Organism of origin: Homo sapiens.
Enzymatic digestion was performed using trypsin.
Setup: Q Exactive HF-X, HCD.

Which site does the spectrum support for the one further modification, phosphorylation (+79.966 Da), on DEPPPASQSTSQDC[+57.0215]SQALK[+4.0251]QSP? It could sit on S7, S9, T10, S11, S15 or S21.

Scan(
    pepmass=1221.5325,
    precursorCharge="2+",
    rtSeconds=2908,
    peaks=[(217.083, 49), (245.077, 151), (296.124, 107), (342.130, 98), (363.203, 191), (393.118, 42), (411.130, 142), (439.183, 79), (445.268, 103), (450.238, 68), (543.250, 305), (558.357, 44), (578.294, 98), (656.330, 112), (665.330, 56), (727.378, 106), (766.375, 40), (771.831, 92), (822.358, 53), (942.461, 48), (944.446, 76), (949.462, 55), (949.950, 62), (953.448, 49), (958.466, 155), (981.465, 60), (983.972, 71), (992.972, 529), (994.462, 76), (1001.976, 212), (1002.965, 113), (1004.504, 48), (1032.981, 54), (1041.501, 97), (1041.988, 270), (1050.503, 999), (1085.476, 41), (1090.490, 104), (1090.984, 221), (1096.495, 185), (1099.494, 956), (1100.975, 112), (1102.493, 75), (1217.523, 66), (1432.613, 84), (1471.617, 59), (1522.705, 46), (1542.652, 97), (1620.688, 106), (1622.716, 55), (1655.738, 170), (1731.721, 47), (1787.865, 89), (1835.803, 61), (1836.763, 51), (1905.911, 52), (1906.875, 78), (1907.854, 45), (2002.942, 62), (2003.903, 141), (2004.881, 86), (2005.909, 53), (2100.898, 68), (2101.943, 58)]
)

S21 is the site: DEPPPASQSTSQDC[+57.0215]SQALK[+4.0251]QS[+79.9663]P. Take y3 at 411.130, y4 at 543.250 and y5 at 656.330: this evidence fits S21 and not S15. The fragment evidence, y3 at 411.130, y4 at 543.250 and y5 at 656.330, agrees with S21 but not with S11. S21 accounts for y3 at 411.130, y4 at 543.250 and y5 at 656.330, which T10 cannot do.

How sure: firm, 99%
Peak identities:
1050.503  y20-H3PO4 2+
1099.494  y20 2+
543.250  y4
1090.984  y20-NH3 2+
1001.976  y19-H3PO4 2+
363.203  int(PPPA)
245.077  b2
411.130  y3
2003.903  y18
656.330  y5
1620.688  y14
727.378  y6
1090.490  y20-H2O 2+
445.268  y4-H3PO4
578.294  int(PPPASQ)
342.130  b3
1432.613  y12
439.183  b4
1102.493  y9
450.238  int(PPPAS)
2100.898  y19
1217.523  y10
2002.942  y19-H3PO4
1835.803  y16
822.358  b8
1905.911  y18-H3PO4
953.448  y18-H3PO4 2+
217.083  a2
1004.504  y9-H3PO4
942.461  y8
1731.721  y15-NH3
1522.705  y14-H3PO4
558.357  y5-H3PO4
393.118  y3-H2O
1085.476  y9-NH3